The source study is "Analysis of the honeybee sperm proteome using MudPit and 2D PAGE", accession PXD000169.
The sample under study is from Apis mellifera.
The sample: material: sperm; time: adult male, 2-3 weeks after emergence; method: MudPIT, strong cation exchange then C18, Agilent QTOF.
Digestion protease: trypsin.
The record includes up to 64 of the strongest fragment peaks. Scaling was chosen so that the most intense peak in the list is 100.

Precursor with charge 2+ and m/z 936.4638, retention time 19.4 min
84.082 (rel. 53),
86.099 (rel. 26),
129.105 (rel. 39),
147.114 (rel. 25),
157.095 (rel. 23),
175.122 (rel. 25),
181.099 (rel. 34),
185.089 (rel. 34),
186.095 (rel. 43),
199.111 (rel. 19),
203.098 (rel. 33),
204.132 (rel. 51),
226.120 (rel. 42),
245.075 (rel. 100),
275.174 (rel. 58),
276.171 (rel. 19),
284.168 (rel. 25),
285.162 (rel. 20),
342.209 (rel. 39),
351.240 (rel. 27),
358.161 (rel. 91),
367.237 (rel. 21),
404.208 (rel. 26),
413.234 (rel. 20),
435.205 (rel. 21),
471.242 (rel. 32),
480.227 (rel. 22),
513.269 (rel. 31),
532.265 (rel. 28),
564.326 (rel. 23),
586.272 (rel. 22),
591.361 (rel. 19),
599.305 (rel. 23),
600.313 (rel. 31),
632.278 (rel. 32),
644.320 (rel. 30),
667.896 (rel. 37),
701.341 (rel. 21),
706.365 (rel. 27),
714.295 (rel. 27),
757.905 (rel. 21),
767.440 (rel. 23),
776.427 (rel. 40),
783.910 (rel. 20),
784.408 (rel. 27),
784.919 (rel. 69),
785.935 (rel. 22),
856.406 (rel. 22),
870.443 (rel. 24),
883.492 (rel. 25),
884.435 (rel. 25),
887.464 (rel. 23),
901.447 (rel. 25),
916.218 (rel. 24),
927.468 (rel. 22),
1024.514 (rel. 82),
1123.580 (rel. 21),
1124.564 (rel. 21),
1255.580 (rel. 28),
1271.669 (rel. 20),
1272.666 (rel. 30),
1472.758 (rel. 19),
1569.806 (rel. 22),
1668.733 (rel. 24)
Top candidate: DEIIDYVHQNLQEAGK
Chance of being right: 99%
Modified residues: none
Chemical formula: C81H126N22O29
Calculated mass: 1870.9061 Da
Bonds covered: 12 of 15
Protein match: Probable serine/threonine-protein kinase kinX (LOC100577939, A0A7M7L4T7)
Organism: Apis mellifera
Precursor neutral mass: 1870.913 Da
Assignments:
mz,ion
84.082,imm(K-NH3)
129.105,y1-H2O
147.114,y1
204.132,y2
245.075,b2
275.174,y3
358.161,b3
404.208,y4
471.242,b4
532.265,y5
586.272,b5
701.341,y12 2+
757.905,y13 2+
870.443,y8-NH3
887.464,y8
927.468,precursor-H2O 2+
1024.514,y9
1123.580,y10
1668.733,b14